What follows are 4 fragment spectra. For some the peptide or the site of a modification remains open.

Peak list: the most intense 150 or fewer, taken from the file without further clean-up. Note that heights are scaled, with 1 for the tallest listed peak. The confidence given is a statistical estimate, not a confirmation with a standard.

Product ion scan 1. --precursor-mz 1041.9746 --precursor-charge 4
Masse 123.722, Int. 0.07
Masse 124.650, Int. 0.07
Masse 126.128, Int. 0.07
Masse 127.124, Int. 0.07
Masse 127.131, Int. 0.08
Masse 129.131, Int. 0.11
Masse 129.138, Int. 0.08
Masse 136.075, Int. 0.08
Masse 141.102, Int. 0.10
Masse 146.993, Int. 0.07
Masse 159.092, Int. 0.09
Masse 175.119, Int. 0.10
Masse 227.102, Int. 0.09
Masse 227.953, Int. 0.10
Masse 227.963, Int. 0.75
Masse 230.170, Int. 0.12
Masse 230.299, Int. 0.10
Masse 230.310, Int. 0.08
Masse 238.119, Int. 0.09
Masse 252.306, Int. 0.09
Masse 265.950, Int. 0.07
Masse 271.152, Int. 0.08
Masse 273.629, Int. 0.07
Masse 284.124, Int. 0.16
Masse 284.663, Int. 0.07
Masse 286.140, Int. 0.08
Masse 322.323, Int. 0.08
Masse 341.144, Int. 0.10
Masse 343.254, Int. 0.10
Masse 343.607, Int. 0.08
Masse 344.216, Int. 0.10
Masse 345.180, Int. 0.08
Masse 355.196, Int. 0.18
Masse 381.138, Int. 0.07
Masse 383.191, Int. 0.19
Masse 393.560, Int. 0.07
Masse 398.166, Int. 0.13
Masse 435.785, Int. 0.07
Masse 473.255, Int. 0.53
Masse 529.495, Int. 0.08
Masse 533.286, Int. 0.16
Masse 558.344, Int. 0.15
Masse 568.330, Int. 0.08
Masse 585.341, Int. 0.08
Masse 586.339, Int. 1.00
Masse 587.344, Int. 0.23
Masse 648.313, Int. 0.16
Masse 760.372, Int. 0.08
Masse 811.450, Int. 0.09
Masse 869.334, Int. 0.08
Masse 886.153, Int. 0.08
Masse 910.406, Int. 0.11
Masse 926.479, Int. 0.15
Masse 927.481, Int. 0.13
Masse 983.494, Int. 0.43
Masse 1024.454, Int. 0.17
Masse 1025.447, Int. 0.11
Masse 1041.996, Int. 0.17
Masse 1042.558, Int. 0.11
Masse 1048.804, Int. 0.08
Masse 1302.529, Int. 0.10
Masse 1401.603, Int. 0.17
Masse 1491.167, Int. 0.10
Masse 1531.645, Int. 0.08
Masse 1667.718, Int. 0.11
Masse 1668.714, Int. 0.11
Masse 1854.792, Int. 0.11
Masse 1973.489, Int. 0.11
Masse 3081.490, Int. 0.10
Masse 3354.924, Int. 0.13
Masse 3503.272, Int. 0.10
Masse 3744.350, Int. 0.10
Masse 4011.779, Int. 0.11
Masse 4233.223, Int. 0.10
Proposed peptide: [TMT6plex]-NEIPQDGPASMEPEGVIESTWHEVYDNFDDMNLR isolated at M+1
Estimated confidence: 0.90
Modifications: a TMT 6/10/11-plex tag on the N-terminus
Calculated mass: 4162.8727 Da
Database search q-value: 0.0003
Fragment matches: b3 (586.339); b2 (473.255); b7 (983.494); b3 iso1 (587.344); int PEGV (383.191); y11 (1401.603); y8 (1024.454); y5 (648.313); int PEG (284.124); y4 (533.286); b6 (926.479); a3 (558.344); b6 iso1 (927.481); int PQDG (398.166); tag ion (230.170); reporter ion (129.131); y13 iso1 (1668.714); y7 (910.406); y13 (1667.718); y10 (1302.529); y1 (175.119); b1 (344.216); int PQD (341.144); b5 (811.450); int EP (227.102); Imm-W (159.092); reporter ion (127.131); int EGV (286.140); b3-H2O (568.330); reporter ion (129.138); Imm-Y (136.075); reporter ion (126.128); reporter ion (127.124)

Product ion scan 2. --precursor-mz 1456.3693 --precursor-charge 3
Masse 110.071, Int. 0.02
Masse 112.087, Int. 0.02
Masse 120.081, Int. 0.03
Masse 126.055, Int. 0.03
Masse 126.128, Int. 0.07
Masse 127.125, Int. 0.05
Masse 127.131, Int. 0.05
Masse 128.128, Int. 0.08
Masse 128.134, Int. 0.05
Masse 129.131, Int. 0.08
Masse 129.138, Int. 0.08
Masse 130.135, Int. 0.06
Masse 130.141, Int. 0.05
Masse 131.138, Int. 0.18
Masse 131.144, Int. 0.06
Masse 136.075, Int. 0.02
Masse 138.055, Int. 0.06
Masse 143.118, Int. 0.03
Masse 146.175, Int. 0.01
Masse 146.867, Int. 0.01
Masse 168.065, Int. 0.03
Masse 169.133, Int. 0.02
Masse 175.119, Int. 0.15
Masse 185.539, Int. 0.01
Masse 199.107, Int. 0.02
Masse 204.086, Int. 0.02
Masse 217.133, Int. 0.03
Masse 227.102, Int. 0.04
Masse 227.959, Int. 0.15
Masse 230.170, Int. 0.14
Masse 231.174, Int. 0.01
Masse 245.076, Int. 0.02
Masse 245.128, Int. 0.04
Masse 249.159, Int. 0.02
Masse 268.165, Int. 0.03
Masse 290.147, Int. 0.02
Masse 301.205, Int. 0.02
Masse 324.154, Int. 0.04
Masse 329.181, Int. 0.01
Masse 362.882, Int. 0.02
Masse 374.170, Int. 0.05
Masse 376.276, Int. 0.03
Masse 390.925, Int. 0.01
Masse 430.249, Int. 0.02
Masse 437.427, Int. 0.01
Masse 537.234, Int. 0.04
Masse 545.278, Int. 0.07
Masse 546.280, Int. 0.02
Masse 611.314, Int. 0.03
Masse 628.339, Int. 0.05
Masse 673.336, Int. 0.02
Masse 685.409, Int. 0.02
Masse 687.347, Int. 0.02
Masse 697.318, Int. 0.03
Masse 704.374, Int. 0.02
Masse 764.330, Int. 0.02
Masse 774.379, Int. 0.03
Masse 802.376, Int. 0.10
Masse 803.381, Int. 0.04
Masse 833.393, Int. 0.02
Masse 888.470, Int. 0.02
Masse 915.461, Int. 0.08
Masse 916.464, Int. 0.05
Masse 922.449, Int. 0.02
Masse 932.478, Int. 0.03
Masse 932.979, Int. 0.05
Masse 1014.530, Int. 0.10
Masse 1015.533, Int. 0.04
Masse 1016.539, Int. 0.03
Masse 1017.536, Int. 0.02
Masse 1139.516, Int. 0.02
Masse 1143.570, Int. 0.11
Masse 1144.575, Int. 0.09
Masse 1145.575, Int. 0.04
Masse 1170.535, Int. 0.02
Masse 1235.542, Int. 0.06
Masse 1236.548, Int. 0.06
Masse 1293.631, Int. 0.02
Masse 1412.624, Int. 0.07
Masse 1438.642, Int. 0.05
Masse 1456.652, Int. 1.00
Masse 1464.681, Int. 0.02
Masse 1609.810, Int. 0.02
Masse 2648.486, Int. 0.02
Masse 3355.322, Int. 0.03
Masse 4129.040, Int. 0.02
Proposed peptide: [TMT6plex]-AEDQELVEPVAAFGPM[Oxidation]NDEEK[TMT6plex]EPEPPEPFEYIED isolated at M+3
Estimated confidence: 0.55
Alternatives: [TMT6plex]-AEDQELVEP[Oxidation]VAAFGPMNDEEK[TMT6plex]EPEPPEPFEYIED isolated at M+3 0.10; [TMT6plex]-AEDQELVEPVAAFGPMNDEEK[TMT6plex]EP[Oxidation]EPPEPFEYIED isolated at M+3 0.10; [TMT6plex]-AEDQELVEPVAAFGP[Oxidation]MNDEEK[TMT6plex]EPEPPEPFEYIED isolated at M+3 0.10
Protein's organism: Drosophila melanogaster
Fragment matches (first sequence): reporter ion (131.138); tag ion (230.170); b8 (1143.570); b5 (802.376); b7 (1014.530); b8 iso1 (1144.575); reporter ion (128.128); b6 (915.461); reporter ion (129.131); reporter ion (129.138); reporter ion (126.128); b3 (545.278); reporter ion (131.144); y10 (1235.542); y10 iso1 (1236.548); reporter ion (130.135); reporter ion (127.125); b6 iso1 (916.464); int EPF (374.170); reporter ion (127.131); reporter ion (130.141); reporter ion (128.134); b5 iso1 (803.381); b8 iso2 (1145.575); int PEP (324.154); b7 iso1 (1015.533); int PFEY (537.234); int PVA (268.165); a5 (774.379); b7 iso2 (1016.539); Imm-F (120.081); int PPEPFE (697.318); y2-H2O (245.076); b2 (430.249); Imm-Y (136.075); b7 iso3 (1017.536); int AAF (290.147); b1 (301.205); b4 (673.336); b3 iso1 (546.280); tag ion iso1 (231.174)

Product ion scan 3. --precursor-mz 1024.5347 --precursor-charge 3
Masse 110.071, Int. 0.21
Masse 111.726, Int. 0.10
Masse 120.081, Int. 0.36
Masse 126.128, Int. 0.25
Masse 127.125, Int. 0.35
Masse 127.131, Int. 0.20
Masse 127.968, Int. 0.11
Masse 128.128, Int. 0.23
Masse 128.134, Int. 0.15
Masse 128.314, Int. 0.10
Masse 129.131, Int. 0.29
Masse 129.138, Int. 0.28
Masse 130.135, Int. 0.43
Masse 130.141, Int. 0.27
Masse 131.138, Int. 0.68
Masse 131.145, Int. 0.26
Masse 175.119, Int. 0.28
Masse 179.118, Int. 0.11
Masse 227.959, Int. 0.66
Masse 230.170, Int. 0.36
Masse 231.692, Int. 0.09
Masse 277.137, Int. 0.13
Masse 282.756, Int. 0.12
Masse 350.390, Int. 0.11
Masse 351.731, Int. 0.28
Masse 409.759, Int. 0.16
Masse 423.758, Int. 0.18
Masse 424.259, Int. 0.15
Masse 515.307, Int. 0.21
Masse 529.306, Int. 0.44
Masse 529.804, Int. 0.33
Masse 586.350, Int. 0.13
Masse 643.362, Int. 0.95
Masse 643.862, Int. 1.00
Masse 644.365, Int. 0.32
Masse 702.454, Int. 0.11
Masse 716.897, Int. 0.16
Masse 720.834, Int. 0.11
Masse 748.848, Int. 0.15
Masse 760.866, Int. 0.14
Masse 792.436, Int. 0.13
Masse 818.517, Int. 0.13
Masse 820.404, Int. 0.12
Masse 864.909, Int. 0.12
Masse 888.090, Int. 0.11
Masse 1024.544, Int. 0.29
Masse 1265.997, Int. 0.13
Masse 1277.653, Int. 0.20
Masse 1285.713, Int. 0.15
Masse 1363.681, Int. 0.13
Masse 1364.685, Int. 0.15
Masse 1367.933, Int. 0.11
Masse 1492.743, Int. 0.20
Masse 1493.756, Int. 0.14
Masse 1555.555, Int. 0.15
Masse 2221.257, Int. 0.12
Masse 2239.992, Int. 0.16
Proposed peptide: [TMT6plex]-K[TMT6plex]DGSPNIDFFQSPETLQGFESIR isolated at M+1
Estimated confidence: 0.85
Modifications: a TMT 6/10/11-plex tag on the N-terminus and a TMT 6/10/11-plex tag on K1
Calculated mass: 3069.5813 Da
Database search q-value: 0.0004
Protein's organism: Drosophila melanogaster
Fragment matches: b8 2+ iso1 (643.862); b8 2+ (643.362); reporter ion (131.138); b6 2+ (529.306); reporter ion (130.135); Imm-F (120.081); tag ion (230.170); reporter ion (127.125); b6 2+ iso1 (529.804); b8 2+ iso2 (644.365); reporter ion (129.131); b2 2+ (351.731); reporter ion (129.138); y1 (175.119); reporter ion (130.141); reporter ion (131.145); reporter ion (126.128); reporter ion (128.128); reporter ion (127.131); b4 2+ (423.758); b9 2+ (716.897); reporter ion (128.134); y12 iso1 (1364.685); b8 (1285.713); b4 2+ iso1 (424.259); y12 (1363.681); y3-H2O 2+ (179.118); b2 (702.454)

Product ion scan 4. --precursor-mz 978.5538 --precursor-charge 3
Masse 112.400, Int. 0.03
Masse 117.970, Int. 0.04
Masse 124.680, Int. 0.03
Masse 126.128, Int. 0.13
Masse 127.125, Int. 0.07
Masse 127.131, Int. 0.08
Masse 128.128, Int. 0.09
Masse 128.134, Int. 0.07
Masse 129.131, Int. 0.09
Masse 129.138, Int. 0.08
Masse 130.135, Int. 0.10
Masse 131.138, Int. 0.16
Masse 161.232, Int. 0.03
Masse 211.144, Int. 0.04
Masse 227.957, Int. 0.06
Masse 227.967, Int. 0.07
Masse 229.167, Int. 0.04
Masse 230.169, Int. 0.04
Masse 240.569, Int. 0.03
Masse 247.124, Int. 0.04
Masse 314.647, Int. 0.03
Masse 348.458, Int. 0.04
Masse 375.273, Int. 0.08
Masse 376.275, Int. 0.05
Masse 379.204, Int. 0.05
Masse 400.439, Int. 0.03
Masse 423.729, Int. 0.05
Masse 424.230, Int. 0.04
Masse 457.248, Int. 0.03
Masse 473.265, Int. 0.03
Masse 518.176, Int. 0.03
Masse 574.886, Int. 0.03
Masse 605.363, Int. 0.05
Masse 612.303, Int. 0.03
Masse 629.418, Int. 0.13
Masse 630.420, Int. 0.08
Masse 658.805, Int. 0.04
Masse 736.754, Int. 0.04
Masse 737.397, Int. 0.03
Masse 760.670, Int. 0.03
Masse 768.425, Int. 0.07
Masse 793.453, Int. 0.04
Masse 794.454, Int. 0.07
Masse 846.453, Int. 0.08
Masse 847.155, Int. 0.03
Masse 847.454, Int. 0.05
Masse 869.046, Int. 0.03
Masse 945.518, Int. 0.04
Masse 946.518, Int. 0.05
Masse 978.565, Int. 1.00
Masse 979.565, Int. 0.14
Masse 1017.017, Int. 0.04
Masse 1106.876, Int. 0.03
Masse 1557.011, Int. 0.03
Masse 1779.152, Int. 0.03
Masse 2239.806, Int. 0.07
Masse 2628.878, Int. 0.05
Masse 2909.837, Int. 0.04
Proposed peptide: [TMT6plex]-ATTGASGAVITNIPTTTTAGTSVPVGK[TMT6plex] isolated at M+2
Estimated confidence: 0.60
Fragment matches: reporter ion (131.138); y4 (629.418); reporter ion (126.128); reporter ion (130.135); reporter ion (128.128); reporter ion (129.131); reporter ion (129.138); b8 (846.453); y4 iso1 (630.420); reporter ion (127.131); reporter ion (127.125); reporter ion (128.134); b9 iso1 (946.518); b8 iso1 (847.454); tag ion (230.169); b9 (945.518)

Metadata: Source species: Drosophila melanogaster. Experimental condition: material: embryos; time: 18-24 h after egg laying; extract: anti-HA immunoprecipitation; mixed conditions: BRWD3-HA IP and Oregon-R control IP, 3 replicates each. Enzyme used for proteolysis: trypsin. Instrument: Orbitrap Fusion, HCD.